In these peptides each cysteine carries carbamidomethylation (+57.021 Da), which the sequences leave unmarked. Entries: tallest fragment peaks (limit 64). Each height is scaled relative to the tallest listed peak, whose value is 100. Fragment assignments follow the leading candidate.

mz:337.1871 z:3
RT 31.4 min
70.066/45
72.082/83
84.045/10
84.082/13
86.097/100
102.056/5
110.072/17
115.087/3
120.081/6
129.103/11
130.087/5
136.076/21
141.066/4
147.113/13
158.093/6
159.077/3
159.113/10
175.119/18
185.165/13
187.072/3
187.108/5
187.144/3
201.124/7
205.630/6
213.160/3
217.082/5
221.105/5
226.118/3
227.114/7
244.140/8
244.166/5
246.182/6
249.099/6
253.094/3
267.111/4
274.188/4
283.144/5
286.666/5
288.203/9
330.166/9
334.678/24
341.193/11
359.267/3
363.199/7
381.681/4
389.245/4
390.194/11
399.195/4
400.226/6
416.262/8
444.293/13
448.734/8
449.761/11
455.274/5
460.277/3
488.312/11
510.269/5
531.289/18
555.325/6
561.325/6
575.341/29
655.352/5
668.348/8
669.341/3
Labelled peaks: [(72.082, "imm V"), (84.045, "imm E-18"), (86.097, "imm L/I"), (102.056, "imm E"), (110.072, "imm H"), (158.093, "y1-17"), (175.119, "y1"), (185.165, "a2"), (213.160, "b2"), (249.099, "int. EH-18"), (253.094, "int. HD"), (267.111, "int. EH"), (288.203, "y2"), (334.678, "y5(2+)"), (390.194, "y6-18(2+)"), (399.195, "y6(2+)"), (416.262, "y3"), (448.734, "y7(2+)"), (531.289, "y4"), (668.348, "y5")]
Ranked matches:
1. LVEHDQLR (very strong, 99%)
Mods: none; Monoisotopic mass: 1008.5352 Da; Explained intensity: 50%; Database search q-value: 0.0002; From protein: Antigen peptide transporter 2 (Tap2, P36371); Residues: 679-686; Residues the ladder does not order: none

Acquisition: Species: Mus musculus. Sample conditions: strain: RENCA; tumor type: renal cancer; extract: membrane-enriched fraction. The digest was prepared with trypsin. MS/MS on Q Exactive, fragmentation by HCD.